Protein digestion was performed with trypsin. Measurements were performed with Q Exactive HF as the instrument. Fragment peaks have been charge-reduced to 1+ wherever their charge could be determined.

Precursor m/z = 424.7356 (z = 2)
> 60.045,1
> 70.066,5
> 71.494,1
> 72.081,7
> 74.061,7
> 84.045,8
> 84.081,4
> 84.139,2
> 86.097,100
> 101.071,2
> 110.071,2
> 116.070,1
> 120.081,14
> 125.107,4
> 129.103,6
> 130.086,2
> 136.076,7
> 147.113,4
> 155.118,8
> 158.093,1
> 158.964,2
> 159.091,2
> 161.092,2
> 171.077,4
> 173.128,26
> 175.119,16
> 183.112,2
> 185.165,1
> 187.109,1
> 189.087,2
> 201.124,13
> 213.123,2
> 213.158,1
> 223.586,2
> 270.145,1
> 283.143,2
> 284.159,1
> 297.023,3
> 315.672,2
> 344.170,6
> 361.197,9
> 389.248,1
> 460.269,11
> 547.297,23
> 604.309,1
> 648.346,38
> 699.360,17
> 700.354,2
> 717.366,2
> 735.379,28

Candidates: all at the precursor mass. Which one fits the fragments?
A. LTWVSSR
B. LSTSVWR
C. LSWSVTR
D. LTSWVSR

LSTSVWR, candidate B.

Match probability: 99%
Matched peaks: 175.119 = y_1, 361.197 = y_2, 460.269 = y_3, 547.297 = y_4, 648.346 = y_5, 735.379 = y_6, 201.124 = b_2, 158.093 = y_1-NH3, 344.170 = y_2-NH3, 315.672 = y_5-H2O(2+), 717.366 = y_6-H2O, 183.112 = b_2-H2O, 284.159 = b_3-H2O, 173.128 = a_2, 161.092 = internal ST-CO, 171.077 = internal ST-H2O, 187.109 = internal SV, 189.087 = internal ST, 60.045 = Imm-S, 72.081 = Imm-V, 74.061 = Imm-T, 86.097 = Imm-L/I, 159.091 = Imm-W